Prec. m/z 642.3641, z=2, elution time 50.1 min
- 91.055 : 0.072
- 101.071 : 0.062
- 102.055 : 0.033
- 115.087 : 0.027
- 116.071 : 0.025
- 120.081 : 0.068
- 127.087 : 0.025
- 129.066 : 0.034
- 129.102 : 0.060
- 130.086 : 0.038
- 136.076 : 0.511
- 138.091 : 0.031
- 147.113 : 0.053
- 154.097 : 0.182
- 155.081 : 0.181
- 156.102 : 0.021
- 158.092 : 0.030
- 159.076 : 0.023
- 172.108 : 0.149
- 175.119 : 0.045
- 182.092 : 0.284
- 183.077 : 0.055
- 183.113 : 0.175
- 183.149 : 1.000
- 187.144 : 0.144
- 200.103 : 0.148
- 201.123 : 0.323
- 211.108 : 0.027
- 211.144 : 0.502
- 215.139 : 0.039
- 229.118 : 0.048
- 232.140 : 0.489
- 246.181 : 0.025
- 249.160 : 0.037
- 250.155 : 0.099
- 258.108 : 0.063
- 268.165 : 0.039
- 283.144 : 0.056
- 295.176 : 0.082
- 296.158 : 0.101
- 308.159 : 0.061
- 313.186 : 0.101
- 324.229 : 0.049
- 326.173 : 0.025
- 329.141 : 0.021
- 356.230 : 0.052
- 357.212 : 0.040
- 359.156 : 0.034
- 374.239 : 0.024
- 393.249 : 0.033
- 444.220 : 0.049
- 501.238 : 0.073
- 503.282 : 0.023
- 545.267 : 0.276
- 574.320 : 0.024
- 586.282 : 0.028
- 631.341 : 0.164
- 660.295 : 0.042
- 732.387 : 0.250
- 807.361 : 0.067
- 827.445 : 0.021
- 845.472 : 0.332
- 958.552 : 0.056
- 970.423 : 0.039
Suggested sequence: EVPIITGAEQVK
How sure: 0.99
Other possibilities: none in contention
PTMs: none; Monoisotopic mass: 1282.7133 Da; Bonds covered: 10 of 11; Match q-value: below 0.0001; Protein match: Dihydrofolate synthase/folylpolyglutamate synthase (folC, A0A0B6AN96); Position in protein: 194-205; Stretches of unproven order: E1-V2
Fragment assignments:
* 101.071 = Imm-Q
* 102.055 = a1
* 129.102 = y1-H2O
* 130.086 = y1-NH3
* 147.113 = y1
* 201.123 = a2
* 211.108 = b2-H2O
* 229.118 = b2
* 246.181 = y2
* 258.108 = int(GAE)
* 308.159 = b3-H2O
* 324.229 = int(PII)
* 326.173 = b3
* 356.230 = y3-H2O
* 357.212 = y3-NH3
* 359.156 = int(TGAE)
* 374.239 = y3
* 503.282 = y4
* 574.320 = y5
* 631.341 = y6
* 732.387 = y7
* 845.472 = y8
* 958.552 = y9
Likely interfering peptide: QAIYFDTPDGR, 2+, precursor 641.81. Ions: y1 175.119, b2 200.103, y2 232.140, b3 313.186, y4 444.220, y5 545.267, y6 660.295, y7 807.361, y8 970.423

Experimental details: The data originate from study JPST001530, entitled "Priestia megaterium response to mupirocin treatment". In terms of species, the sample is from Priestia megaterium NBRC 15308 = ATCC 14581. Recorded for this sample: strain: NBRC 15308 (ATCC 14581). The protease used was trypsin. Instrument: Q Exactive.